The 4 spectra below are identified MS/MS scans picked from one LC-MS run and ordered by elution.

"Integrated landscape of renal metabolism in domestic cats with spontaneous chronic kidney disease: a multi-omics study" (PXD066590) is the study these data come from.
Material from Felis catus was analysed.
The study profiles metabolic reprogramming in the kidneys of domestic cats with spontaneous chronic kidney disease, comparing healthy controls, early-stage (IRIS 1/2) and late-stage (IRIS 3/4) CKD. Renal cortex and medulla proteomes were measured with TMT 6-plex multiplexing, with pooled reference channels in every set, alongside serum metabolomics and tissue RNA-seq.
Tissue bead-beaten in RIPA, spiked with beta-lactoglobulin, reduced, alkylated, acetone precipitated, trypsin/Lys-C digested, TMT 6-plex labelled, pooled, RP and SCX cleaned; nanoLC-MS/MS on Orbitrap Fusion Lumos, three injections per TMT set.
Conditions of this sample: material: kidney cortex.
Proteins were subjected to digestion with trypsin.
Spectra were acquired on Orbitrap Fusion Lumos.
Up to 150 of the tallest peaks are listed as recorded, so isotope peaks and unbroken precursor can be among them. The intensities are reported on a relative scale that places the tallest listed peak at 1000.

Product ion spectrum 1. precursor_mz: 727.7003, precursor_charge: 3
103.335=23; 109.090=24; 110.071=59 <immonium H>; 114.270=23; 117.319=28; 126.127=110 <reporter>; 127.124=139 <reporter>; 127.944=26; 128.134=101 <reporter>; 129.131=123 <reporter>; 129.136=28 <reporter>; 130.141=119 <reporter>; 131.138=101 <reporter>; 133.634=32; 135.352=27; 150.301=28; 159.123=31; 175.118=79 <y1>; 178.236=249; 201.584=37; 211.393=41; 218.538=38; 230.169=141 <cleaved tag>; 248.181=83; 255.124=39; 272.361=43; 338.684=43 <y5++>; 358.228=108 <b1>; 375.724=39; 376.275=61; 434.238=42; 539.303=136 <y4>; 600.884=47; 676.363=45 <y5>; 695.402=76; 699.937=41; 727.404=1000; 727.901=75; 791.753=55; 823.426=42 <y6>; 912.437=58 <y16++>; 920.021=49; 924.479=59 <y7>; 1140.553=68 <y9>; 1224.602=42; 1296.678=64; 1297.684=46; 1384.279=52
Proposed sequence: [TMT6plex]-QPPSSLSDTDTFHHQVR
Estimated confidence: probable, 90%
Calculated mass: 2180.0813 Da
Precursor mass error: -1.0 ppm
Neutral mass: 2180.079 Da

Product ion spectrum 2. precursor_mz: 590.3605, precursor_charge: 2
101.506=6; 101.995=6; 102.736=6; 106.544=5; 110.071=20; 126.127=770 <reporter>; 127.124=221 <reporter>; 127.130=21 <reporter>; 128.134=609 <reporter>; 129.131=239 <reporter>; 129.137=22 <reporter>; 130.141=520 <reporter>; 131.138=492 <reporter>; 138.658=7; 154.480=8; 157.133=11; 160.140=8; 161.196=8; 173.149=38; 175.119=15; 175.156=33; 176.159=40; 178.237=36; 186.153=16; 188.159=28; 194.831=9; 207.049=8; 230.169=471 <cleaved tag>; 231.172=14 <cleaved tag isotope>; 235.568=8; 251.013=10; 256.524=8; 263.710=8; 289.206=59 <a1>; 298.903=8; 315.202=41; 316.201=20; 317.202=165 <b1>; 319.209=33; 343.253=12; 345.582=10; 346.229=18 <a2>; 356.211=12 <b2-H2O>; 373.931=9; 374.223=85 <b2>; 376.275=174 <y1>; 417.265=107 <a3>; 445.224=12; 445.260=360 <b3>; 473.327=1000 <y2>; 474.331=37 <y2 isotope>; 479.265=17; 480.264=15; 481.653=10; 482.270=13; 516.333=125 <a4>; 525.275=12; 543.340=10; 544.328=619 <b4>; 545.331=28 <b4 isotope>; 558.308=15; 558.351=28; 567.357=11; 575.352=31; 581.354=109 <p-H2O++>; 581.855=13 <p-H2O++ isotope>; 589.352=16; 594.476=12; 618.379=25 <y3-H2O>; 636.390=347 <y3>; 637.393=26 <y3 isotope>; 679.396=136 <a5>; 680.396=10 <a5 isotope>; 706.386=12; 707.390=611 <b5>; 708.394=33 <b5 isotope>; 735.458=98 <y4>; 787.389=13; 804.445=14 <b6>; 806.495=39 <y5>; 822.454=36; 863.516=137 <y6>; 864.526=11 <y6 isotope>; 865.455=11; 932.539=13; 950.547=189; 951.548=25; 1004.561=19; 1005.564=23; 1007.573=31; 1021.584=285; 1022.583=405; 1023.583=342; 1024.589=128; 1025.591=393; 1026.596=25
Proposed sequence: [TMT6plex]-SGAVYPK[TMT6plex]
Estimated confidence: secure, 99%
Calculated mass: 1178.7065 Da
Precursor mass error: -0.0 ppm
Neutral mass: 1178.706 Da

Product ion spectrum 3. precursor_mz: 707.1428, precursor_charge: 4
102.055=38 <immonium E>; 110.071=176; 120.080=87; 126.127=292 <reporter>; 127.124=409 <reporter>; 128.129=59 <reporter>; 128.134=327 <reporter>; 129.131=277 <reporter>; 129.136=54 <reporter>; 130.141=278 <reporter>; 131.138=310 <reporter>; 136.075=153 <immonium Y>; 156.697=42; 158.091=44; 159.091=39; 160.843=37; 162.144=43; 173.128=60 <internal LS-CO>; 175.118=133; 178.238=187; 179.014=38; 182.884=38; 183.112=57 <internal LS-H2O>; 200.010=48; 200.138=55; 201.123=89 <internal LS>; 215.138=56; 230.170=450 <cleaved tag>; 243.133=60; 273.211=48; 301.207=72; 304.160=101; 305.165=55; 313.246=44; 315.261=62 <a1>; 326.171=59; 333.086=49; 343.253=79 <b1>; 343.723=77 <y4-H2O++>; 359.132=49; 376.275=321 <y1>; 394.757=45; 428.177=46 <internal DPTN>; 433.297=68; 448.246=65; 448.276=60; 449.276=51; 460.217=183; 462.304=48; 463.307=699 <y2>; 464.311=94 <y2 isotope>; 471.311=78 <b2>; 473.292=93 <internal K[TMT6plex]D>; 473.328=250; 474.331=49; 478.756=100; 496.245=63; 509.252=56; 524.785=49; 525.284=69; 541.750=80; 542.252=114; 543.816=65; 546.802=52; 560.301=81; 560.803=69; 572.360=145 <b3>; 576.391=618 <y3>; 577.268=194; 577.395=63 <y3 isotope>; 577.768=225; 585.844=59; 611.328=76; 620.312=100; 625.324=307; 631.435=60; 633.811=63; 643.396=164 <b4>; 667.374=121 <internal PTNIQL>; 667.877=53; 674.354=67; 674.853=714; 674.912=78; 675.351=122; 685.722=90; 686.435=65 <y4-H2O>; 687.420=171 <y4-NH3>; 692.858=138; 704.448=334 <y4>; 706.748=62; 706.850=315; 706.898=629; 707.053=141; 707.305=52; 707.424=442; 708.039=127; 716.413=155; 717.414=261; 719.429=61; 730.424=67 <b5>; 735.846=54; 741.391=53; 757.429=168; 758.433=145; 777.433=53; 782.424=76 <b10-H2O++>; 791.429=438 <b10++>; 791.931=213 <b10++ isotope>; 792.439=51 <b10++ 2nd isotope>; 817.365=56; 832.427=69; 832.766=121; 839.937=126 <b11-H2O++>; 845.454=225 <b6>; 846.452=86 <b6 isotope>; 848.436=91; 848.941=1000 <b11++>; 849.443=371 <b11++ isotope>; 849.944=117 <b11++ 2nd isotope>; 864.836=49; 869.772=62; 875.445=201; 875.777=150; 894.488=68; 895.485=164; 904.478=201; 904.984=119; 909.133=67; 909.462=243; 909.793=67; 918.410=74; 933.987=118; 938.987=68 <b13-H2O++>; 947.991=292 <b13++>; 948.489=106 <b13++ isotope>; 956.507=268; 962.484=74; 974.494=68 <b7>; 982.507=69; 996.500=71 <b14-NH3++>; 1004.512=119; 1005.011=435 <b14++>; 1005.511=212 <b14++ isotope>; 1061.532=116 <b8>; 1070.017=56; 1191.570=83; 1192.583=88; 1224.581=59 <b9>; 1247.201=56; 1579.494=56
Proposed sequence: [TMT6plex]-LQTASDESYK[TMT6plex]DPTNIQLSK[TMT6plex]
Estimated confidence: secure, 99%
Calculated mass: 2824.5427 Da
Precursor mass error: -0.2 ppm
Neutral mass: 2824.542 Da

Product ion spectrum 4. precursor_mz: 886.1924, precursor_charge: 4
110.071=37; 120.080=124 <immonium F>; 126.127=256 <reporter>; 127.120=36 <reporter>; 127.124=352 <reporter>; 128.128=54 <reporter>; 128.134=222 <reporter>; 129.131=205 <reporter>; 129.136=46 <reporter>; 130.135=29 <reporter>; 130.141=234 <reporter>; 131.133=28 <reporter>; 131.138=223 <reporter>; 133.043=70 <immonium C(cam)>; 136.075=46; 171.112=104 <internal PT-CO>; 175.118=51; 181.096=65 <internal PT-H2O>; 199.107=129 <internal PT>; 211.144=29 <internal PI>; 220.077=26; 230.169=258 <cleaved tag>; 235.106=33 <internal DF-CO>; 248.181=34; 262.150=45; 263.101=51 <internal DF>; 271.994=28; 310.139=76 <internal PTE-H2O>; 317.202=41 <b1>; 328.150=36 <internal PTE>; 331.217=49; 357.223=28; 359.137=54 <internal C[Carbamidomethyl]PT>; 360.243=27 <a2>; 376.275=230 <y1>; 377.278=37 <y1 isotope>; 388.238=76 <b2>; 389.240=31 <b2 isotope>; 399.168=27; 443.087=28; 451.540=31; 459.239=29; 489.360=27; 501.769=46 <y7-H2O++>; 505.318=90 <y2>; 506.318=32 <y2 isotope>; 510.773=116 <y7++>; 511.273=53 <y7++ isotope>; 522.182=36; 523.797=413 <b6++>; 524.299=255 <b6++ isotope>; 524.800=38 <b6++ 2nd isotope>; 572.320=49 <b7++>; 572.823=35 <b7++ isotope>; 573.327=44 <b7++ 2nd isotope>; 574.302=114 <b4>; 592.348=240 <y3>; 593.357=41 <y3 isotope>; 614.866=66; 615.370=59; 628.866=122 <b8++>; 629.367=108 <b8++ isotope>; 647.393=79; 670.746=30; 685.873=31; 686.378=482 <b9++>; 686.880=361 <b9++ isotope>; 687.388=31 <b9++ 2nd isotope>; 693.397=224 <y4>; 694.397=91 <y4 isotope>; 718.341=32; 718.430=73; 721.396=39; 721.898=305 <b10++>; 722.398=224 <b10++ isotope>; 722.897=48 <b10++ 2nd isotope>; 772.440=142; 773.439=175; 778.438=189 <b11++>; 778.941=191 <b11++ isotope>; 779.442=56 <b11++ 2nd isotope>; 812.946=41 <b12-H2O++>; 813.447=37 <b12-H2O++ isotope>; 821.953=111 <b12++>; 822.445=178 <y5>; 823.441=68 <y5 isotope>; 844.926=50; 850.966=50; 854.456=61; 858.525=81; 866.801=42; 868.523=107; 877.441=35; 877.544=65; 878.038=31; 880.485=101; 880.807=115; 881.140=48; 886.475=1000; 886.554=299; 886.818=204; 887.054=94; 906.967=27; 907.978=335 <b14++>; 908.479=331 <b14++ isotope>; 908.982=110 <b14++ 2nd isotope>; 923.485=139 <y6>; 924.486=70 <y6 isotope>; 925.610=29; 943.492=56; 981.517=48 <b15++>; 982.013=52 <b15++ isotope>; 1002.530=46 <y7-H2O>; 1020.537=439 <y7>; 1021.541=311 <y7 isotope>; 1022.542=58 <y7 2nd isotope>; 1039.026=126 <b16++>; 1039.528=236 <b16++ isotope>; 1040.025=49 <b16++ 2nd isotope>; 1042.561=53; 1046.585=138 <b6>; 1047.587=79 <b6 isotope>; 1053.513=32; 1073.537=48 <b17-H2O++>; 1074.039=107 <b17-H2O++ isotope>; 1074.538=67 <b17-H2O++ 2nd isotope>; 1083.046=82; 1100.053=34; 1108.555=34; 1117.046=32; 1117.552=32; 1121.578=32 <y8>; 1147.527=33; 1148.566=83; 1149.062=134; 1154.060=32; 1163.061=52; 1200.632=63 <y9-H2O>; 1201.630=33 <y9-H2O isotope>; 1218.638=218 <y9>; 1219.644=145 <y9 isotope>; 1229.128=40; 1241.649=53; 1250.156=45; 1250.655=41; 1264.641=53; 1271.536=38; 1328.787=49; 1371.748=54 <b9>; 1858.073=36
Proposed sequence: [TMT6plex]-SAADK[TMT6plex]DPIDALSGDFDSC[Carbamidomethyl]PTPTETSEK[TMT6plex]
Estimated confidence: secure, 99%
Calculated mass: 3540.7386 Da
Precursor mass error: +0.5 ppm
Neutral mass: 3540.740 Da